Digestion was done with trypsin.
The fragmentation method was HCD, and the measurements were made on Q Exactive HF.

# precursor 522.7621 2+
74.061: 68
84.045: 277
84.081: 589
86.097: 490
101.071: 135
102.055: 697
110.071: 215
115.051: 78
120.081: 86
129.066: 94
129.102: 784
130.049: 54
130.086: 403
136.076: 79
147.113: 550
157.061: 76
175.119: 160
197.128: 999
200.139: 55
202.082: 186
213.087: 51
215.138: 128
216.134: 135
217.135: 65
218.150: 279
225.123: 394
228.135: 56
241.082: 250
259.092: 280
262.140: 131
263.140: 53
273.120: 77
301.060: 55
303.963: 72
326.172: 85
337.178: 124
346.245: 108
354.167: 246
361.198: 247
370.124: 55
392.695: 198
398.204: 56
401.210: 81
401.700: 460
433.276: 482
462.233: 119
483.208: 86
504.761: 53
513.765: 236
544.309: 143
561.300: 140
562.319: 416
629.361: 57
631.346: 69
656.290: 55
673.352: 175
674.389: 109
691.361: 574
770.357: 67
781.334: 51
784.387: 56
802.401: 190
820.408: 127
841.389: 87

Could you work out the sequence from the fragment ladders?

The precursor ion (m/z 522.7621, charge 2+) has a neutral mass of 1043.510 Da.

y series (read from the C-terminus; start 19.018, water plus a proton):
y1 147.113: +128.095 = K
y2 218.150: +71.037 = A
y3 346.245: +128.095 = K
y4 433.276: +87.031 = S
y5 562.319: +129.043 = E
y6 691.361: +129.042 = E
y7 820.408: +129.047 = E
Delta mass, final y ion to intact peptide (MH+): 224.11 = possibly H + S (order not shown)

b ions in order from the N-terminus, measured from a proton (1.007):
b? 225.123: +224.116 = a gap, not read here
b? 354.167: +129.044 = E
b? 483.208: +129.041 = E

Reading, N- to C-terminus: [224.116 Da]EEESKAK (unresolved stretches are given as masses).

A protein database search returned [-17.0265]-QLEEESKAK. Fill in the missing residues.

The gap of 224.116 is [-17.0265]-QL, calculated 224.116.
The whole peptide comes to 1043.514 Da, against 1043.510 measured.

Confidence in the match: 99%
Peak labels: 84.045 a1; 84.081 K-NH3 immonium; 86.097 L/I immonium; 101.071 Q immonium; 102.055 E immonium; 129.102 y1-H2O; 130.086 y1-NH3; 147.113 y1; 197.128 a2; 200.139 y2-H2O; 216.134 int SK; 218.150 y2; 225.123 b2; 241.082 int EE-H2O; 259.092 int EE; 326.172 a3; 337.178 y6-H2O²⁺; 346.245 y3; 354.167 b3; 401.700 y7-H2O²⁺; 433.276 y4; 483.208 b4; 544.309 y5-H2O; 562.319 y5; 673.352 y6-H2O; 691.361 y6; 802.401 y7-H2O; 820.408 y7